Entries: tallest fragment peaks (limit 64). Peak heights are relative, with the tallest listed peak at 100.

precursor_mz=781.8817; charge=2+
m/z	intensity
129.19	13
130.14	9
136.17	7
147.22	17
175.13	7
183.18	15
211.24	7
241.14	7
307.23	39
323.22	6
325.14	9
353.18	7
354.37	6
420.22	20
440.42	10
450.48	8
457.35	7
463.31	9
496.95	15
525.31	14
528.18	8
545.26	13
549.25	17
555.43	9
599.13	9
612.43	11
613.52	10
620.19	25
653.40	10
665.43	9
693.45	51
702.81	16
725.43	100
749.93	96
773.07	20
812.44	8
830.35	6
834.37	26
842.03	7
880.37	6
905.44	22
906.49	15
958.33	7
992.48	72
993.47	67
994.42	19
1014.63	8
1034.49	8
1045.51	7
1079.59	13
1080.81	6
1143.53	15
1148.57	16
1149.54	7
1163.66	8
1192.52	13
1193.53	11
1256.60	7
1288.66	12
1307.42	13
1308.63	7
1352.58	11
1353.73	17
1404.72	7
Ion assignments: y1-H2O (129.19) | y1 (147.22) | a2 (183.18) | b2 (211.24) | y2 (307.23) | y3 (420.22) | y4 (549.25) | y5 (620.19) | y13++ (725.43) | p-H2O++ (773.07) | b8-H2O (812.44) | b8 (830.35) | y7 (834.37) | y8 (905.44) | y8 13C (906.49) | b10 (1014.63) | y9 (1034.49) | b11 (1143.53) | y10 (1148.57) | y10 13C (1149.54) | b12 (1256.60) | y12 (1352.58)
Possible identities: {"LPGM[Oxidation]NEATLAEIC[Carbamidomethyl]K": "99%"}
Formula: C65H111N17O23S2; Error: +0.5 ppm; Explained intensity: 39%; Bonds covered: 12 of 13; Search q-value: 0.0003; Species: Danio rerio

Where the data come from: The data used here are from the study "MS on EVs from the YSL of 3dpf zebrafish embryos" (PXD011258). Sample species: Danio rerio. Embryos dissociated with collagenase I; exosomes isolated from supernatant by ultracentrifugation; GFP-trap enrichment; nanoLC C18 100 min gradient on Orbitrap Fusion, HCD with ion trap MS2. Sample details: material: extracellular vesicles. Digested with trypsin. Run on LTQ Orbitrap, fragmented with HCD. The fragment scans are low resolution (about ±0.5 m/z).